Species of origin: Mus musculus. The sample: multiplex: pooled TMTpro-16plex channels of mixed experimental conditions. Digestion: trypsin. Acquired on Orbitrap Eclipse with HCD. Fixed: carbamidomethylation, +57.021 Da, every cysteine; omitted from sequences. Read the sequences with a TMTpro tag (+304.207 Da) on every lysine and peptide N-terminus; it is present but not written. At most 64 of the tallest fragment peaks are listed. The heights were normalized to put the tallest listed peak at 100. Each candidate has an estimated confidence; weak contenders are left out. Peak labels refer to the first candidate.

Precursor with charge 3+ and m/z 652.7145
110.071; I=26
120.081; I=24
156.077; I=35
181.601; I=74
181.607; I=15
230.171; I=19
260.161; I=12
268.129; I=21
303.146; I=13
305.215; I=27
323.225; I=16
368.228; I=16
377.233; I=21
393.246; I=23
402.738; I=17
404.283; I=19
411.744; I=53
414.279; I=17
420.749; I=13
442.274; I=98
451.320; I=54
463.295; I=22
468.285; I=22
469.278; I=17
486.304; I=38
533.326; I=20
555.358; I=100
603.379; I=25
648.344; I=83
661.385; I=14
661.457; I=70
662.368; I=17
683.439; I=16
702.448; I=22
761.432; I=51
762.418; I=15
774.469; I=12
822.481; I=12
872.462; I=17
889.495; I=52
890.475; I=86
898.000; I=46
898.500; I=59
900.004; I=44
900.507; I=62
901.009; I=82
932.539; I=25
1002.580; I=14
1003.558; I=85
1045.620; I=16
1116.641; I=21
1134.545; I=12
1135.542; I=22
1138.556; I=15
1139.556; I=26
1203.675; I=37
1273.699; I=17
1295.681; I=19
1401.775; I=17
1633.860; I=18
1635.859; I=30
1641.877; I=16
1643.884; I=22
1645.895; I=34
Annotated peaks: 486.304 [y4], 761.432 [y6], 890.475 [y7], 1003.558 [y8], 1116.641 [y9], 1203.675 [y10], 1401.775 [y12], 442.274 [b1], 555.358 [b2], 377.233 [b4^2+], 420.749 [b5^2+], 469.278 [y4-NH3], 872.462 [y7-H2O], 368.228 [b4-H2O^2+], 822.481 [b5-H2O], 411.744 [b5-H2O^2+], 414.279 [a1], 110.071 [H immonium], 120.081 [F immonium], 305.215 [intact tag]
Rank 1: HLPTSIIEFQPTLR
Match probability: 99%
Mods: only the fixed ones
Elemental formula: C84[13C]7H147N21[15N]2O24
Precursor mass error: +2.6 ppm
Explained intensity: 38%
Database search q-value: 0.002
Observed mass: 1955.122 Da